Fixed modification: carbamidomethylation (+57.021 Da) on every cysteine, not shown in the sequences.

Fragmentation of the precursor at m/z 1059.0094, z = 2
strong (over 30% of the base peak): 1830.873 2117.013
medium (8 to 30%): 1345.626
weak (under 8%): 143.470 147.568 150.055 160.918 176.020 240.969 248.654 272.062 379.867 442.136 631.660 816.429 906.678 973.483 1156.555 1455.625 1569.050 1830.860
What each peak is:
y8: 816.429
y13: 1345.626
y18: 1830.873
b14-NH3: 1455.625
precursor: 2117.013
Interpretation: [Acetyl]-MLPSTSLSSSMHGNGVLNSR
Conf.: 60%
Other candidates: something unlisted (prob. 40%)
Neutral mass: 2116.004 Da

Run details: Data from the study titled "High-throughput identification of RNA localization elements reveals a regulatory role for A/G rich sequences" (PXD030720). Origin (species): Mus musculus. The proteins were cleaved with trypsin. Note that the instrument was Q Exactive HF. The software merged each recognised isotope cluster into one peak at charge 1.